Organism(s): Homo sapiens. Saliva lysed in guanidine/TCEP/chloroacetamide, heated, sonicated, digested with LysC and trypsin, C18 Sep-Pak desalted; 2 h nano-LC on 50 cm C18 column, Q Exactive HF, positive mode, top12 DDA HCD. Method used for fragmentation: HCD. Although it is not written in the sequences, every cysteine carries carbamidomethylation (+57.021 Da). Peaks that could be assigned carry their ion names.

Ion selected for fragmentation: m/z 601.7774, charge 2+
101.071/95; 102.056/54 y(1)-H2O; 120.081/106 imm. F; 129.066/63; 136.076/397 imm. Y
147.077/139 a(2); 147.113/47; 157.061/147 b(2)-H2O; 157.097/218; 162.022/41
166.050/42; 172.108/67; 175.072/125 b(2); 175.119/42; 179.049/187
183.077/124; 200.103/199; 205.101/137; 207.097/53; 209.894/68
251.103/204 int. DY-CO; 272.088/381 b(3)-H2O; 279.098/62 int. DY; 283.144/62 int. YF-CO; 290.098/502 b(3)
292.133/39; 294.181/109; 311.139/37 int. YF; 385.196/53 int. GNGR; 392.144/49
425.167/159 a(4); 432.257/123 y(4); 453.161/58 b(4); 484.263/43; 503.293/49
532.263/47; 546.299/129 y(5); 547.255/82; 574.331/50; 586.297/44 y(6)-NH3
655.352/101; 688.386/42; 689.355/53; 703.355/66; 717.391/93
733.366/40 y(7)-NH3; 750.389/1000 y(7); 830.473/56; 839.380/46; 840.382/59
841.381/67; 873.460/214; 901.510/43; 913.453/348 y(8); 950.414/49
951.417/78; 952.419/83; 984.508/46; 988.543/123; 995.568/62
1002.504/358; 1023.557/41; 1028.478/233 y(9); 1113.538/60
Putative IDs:
- SSDYFGNGRVT | confident, 99%
Calculated mass: 1201.5364 Da; Error: +3.2 ppm; Explained intensity: 55%; Measured neutral mass: 1201.540 Da